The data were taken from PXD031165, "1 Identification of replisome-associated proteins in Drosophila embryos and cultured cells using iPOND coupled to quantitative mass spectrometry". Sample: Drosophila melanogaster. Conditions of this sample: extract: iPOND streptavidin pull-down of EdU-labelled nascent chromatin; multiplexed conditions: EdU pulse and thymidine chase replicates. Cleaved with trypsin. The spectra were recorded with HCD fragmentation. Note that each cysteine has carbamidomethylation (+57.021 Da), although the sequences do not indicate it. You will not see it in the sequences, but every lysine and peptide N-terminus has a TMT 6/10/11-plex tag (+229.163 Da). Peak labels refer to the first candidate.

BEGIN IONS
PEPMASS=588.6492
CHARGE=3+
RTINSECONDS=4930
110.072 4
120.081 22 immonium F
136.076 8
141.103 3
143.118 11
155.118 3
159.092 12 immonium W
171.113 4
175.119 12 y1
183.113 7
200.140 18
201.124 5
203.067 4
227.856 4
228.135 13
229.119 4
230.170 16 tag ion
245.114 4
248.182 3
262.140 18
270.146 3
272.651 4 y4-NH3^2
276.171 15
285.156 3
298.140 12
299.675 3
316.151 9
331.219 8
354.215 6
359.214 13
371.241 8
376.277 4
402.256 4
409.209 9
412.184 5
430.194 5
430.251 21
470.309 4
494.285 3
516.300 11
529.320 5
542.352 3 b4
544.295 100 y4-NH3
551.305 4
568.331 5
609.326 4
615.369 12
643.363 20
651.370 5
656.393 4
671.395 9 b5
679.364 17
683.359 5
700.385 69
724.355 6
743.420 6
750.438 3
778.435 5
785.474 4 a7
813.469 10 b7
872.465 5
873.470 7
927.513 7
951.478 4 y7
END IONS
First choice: GVVGEAAEFNVWTR
Confidence: strong
Competing matches: none found
Modifications: only the fixed ones
Theoretical neutral mass: 1762.9205 Da
Precursor error: +3.0 ppm
Bond coverage: 4 of 13
Measured neutral mass: 1762.926 Da
Stretches of unproven order: G1-G4, E8-T13